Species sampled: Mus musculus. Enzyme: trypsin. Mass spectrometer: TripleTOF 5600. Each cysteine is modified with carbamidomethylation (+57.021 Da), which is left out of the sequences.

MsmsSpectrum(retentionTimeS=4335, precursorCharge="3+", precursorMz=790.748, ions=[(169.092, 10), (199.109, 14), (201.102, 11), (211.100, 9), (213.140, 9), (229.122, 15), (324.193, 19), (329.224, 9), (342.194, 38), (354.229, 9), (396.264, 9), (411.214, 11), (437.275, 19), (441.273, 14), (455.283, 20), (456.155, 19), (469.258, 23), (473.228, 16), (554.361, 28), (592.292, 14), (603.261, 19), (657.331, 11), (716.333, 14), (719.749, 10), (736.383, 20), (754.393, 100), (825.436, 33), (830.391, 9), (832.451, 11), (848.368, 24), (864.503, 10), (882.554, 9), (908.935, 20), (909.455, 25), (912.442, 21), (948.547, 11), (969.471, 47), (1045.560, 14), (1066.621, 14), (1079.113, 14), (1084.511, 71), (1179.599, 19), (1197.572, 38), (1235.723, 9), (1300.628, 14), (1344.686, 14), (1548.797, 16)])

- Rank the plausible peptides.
  EVLLVPGNGFFIDGSAPTSFFR (99%)

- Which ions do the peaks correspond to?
  y3 = 469.258 | y5 = 657.331 | y6 = 754.393 | y7 = 825.436 | y8 = 912.442 | y9 = 969.471 | y10 = 1084.511 | y11 = 1197.572 | y17²⁺ = 908.935 | b2 = 229.122 | b4 = 455.283 | b5 = 554.361 | y6-H2O = 736.383 | y11-H2O = 1179.599 | b3-H2O = 324.193 | b4-H2O = 437.275 | internal-PT = 199.109

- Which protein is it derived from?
  Kynurenine/alpha-aminoadipate aminotransferase, mitochondrial (Aadat, Q9WVM8), residues 378 to 399.

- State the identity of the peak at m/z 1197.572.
  At m/z 1197.572: y11, corresponding to the last 11 residues (IDGSAPTSFFR), charge 1+.